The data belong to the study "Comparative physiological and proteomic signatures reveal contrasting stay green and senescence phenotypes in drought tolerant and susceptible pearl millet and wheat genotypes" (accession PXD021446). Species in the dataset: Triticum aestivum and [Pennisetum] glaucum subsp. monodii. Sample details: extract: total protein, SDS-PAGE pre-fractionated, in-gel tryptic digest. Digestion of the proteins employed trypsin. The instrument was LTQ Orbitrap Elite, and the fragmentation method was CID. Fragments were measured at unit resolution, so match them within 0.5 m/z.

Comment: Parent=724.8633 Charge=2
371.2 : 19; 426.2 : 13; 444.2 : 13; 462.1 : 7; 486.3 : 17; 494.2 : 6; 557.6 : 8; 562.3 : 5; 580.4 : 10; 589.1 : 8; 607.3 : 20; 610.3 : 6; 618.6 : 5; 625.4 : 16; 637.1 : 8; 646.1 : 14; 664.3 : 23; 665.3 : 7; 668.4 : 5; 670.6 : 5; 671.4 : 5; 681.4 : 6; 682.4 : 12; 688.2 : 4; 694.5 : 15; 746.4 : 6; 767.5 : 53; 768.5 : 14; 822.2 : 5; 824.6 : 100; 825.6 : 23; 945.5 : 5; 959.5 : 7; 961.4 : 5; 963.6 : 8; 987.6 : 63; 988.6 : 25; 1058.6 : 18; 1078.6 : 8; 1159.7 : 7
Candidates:
1. SAMTAYGPLADPVR - 99%
Chemical formula: C63H101N17O20S | Calculated mass: 1447.7129 Da | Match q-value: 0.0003 | Protein match: Peptidase A1 domain-containing protein (LOC123146964, A0A3B6RBJ4) | Residues: 381-394 | Residues the ladder does not order: L9-A10, P12-R14
Peaks accounted for:
* 371.2 = y3
* 486.3 = y4
* 670.6 = y6
* 767.5 = y7
* 824.6 = y8
* 987.6 = y9
* 1058.6 = y10
* 1159.7 = y11
* 580.4 = y11^2
* 646.1 = y12^2
* 681.4 = y13^2
* 625.4 = b6
* 682.4 = b7
* 963.6 = b10
* 1078.6 = b11
* 444.2 = b5-H2O
* 607.3 = b6-H2O
* 945.5 = b10-H2O
* 768.5 = y7 iso1
* 825.6 = y8 iso1
* 988.6 = y9 iso1